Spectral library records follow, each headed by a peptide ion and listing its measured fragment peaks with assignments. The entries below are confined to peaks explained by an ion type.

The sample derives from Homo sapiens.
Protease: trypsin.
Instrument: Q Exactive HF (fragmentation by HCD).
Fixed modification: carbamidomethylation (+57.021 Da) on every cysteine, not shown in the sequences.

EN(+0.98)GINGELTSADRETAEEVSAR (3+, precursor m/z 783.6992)
102.055 [85] <a1>; 143.118 [171] <internal GI-CO>; 171.113 [72] <internal GI>; 172.071 [53] <internal NG>; 175.119 [167] <y1>;
217.081 [65] <a2>; 227.067 [201] <b2-H2O>; 245.076 [62] <b2>; 284.088 [102] <b3-H2O>; 302.097 [261] <b3>;
387.187 [127] <internal EVSA>; 397.172 [78] <b4-H2O>; 432.257 [60] <y4>; 561.303 [63] <y5>; 574.289 [131] <y10++>;
710.833 [197] <y13++>; 761.362 [365] <y14++>; 817.903 [406] <y15++>; 862.427 [57] <y8>; 882.426 [133] <y16++>;
910.936 [572] <y17++>; 950.416 [84] <b18-H2O++>; 958.945 [51] <y18-H2O++>; 959.439 [234] <y18-NH3++>; 967.959 [999] <y18++>;
1024.496 [98] <y19++>; 1053.004 [168] <y20++>
Match probability: 95%

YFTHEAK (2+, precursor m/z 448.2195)
102.056 [41] <imm E>; 110.072 [210] <imm H>; 120.081 [504] <imm F>; 129.102 [401] <y1-H2O>; 130.086 [168] <y1-NH3>;
136.076 [999] <imm Y>; 147.113 [229] <y1>; 200.140 [31] <y2-H2O>; 201.087 [26] <internal EA>; 218.150 [113] <y2>;
239.112 [102] <internal TH>; 267.109 [58] <internal HE>; 283.144 [317] <a2>; 311.138 [46] <b2>; 329.182 [62] <y3-H2O>;
347.193 [65] <y3>; 366.687 [34] <y6++>; 368.157 [127] <internal THE>; 386.182 [27] <internal FTH>; 484.253 [96] <y4>;
515.222 [47] <internal FTHE>; 567.283 [31] <y5-H2O>; 585.298 [308] <y5>; 650.293 [35] <a5>; 678.289 [26] <b5>;
714.352 [34] <y6-H2O>; 732.368 [177] <y6>
Match probability: 99%